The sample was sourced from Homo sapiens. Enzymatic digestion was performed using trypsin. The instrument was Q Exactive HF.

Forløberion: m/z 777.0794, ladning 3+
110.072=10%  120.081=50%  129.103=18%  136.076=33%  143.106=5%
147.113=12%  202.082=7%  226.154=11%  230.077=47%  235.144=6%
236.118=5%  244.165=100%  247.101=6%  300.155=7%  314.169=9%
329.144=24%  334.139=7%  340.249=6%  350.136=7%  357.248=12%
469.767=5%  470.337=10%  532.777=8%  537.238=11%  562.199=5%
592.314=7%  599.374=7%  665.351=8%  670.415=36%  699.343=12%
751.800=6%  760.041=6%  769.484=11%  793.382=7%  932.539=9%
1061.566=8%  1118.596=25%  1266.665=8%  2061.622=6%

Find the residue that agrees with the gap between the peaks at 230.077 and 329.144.
The peaks are 99.067 apart, matching valine (V) with residue mass 99.068.

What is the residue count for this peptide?
21 residues in total.

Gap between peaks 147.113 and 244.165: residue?
The gap is 97.052, which matches proline (P), residue mass 97.053.

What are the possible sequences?
NDVAHKQLSAFGEYVAEILPK (very high)

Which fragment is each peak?
110.07  H immonium
120.08  F immonium
129.10  y1-H2O
136.08  Y immonium
147.11  y1
202.08  a2
226.15  y2-H2O
230.08  b2
244.17  y2
300.16  internal VAE
314.17  internal AEI
329.14  b3
334.14  internal FGE
350.14  internal GEY
357.25  y3
470.34  y4
532.78  b10 2+
537.24  b5
599.37  y5
670.42  y6
699.34  b13 2+
769.48  y7
932.54  y8
1118.60  y10

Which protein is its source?
NADH dehydrogenase [ubiquinone] iron-sulfur protein 3, mitochondrial (NDUFS3, O75489), residues 51 to 71.

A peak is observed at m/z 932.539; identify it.
m/z: 932.539 | Ion: y8 | Description: the last 8 residues (YVAEILPK), charge 1+

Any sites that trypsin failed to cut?
Cleavage did not occur after K6; the total is 1.

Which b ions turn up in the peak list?
b2, b3, b5, b10 and b13.